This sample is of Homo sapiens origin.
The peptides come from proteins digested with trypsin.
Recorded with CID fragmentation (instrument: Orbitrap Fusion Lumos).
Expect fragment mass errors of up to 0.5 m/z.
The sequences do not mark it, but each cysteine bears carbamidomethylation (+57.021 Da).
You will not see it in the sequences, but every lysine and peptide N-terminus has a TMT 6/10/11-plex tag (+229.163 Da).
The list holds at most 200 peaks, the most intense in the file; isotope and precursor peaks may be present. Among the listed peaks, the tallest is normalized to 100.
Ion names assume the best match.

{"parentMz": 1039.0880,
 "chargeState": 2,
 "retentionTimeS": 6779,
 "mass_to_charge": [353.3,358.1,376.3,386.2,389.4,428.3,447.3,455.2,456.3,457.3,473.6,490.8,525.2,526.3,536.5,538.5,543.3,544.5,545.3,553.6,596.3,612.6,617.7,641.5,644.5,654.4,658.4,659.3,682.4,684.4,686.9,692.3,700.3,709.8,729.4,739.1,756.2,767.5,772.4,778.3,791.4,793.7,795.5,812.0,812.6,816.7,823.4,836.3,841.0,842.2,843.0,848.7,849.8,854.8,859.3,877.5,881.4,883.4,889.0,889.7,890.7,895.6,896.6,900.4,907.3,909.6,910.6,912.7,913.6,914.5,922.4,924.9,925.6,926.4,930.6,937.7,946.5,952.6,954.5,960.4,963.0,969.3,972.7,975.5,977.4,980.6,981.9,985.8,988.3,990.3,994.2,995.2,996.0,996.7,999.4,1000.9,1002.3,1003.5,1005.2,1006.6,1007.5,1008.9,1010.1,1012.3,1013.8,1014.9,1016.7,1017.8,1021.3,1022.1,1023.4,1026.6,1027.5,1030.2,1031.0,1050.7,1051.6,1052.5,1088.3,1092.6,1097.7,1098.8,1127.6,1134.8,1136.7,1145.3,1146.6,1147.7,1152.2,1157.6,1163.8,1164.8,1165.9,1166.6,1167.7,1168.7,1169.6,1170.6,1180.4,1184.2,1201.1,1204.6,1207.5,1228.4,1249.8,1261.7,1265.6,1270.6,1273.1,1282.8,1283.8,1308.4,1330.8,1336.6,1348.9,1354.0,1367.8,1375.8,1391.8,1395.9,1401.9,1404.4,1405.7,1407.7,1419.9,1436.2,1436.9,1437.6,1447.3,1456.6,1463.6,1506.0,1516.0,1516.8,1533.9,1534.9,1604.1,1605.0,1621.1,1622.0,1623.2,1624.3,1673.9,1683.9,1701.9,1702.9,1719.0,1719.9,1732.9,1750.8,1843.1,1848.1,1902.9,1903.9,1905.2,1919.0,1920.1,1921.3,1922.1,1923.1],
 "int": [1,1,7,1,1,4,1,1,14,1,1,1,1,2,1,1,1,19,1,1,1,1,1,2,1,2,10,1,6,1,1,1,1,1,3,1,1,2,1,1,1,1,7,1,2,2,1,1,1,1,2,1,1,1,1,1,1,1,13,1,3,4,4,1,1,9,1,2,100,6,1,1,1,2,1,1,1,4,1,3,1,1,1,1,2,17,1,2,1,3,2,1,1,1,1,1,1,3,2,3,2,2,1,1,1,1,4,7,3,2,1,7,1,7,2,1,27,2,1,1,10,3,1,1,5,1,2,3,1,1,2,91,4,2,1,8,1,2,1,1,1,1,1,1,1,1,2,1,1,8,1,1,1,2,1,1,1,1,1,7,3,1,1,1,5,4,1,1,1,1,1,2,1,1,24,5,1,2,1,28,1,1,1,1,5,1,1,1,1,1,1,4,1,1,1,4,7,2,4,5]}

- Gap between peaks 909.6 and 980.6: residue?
  The separation is 71.0, consistent with alanine (A) at residue mass 71.0.

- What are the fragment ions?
  376.3 = y1; 544.5 = y3; 658.4 = y4; 729.4 = y5; 913.6 = y7; 1026.6 = y8; 1097.7 = y9; 1168.7 = y10; 1282.8 = y11; 1395.9 = y12; 1622.0 = y14; 456.3 = b2; 682.4 = b4; 795.5 = b5; 909.6 = b6; 980.6 = b7; 1051.6 = b8; 1164.8 = b9; 1419.9 = b12; 1533.9 = b13; 1701.9 = b15; 895.6 = y7-H2O; 1605.0 = y14-NH3; 1147.7 = b9-NH3; 1401.9 = b12-H2O; 428.3 = a2; 654.4 = a4; 767.5 = a5; 952.6 = a7; 1136.7 = a9; 1030.2 = precursor-H2O(2+); 457.3 = b2 13C; 545.3 = y3 13C; 659.3 = y4 13C; 910.6 = b6 13C; 914.5 = y7 13C; 1027.5 = y8 13C; 1052.5 = b8 13C; 1098.8 = y9 13C; 1165.9 = b9 13C; 1169.6 = y10 13C; 1283.8 = y11 13C; 1534.9 = b13 13C; 1623.2 = y14 13C; 1702.9 = b15 13C

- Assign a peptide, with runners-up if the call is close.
  PEPELNAAIPSANPAK, 99%

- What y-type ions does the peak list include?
  y1, y3, y4, y5, y7, y8, y9, y10, y11, y12 and y14.